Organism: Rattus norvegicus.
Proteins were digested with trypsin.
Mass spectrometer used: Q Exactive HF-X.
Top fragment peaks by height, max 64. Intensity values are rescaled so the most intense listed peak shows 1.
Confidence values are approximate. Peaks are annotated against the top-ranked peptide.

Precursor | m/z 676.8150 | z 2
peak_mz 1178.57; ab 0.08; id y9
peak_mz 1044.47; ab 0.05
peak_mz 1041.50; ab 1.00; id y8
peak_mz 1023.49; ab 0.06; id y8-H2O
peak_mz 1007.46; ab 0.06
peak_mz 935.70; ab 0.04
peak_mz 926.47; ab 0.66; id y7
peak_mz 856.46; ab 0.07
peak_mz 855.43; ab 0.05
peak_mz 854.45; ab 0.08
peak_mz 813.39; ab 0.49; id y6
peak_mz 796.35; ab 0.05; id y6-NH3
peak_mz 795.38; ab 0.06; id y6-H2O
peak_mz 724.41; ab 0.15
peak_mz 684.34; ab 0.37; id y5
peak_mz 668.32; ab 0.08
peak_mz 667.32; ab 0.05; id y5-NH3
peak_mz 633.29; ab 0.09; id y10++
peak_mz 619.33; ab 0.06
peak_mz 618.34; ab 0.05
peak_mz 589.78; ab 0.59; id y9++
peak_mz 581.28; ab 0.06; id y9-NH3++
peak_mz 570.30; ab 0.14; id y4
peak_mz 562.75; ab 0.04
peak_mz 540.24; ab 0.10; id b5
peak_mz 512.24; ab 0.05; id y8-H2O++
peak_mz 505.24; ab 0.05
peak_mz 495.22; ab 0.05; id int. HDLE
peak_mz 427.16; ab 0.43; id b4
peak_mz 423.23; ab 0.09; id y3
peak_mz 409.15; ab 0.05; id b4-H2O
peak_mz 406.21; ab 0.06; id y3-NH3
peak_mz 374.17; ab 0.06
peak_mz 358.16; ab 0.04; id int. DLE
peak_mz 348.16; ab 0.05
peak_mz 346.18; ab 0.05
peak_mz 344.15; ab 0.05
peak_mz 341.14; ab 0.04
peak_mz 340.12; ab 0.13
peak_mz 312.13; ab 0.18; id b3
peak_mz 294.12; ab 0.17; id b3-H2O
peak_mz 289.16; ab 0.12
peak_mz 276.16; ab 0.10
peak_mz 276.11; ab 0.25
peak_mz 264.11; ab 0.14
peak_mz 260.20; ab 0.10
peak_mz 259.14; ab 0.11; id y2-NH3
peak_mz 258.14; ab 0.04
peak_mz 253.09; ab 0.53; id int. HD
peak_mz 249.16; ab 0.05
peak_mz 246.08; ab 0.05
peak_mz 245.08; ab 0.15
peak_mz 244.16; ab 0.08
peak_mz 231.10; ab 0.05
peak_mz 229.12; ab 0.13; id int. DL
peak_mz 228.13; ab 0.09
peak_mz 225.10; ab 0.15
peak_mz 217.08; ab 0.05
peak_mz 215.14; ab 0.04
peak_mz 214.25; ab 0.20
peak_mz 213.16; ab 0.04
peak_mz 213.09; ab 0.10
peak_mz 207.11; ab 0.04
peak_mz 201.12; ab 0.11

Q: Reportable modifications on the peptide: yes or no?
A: No, nothing to report.

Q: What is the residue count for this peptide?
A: The peptide is 11 residues long.

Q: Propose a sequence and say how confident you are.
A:
  SSHDLENFFTR (prob. 0.99)

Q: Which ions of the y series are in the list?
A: y3, y4, y5, y6, y7, y8, y9 and y10.

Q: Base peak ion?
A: The peak at m/z 1041.50 belongs to y8, i.e. the last 8 residues (DLENFFTR), charge 1+.

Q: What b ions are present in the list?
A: b3, b4 and b5.

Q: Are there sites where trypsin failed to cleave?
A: Zero.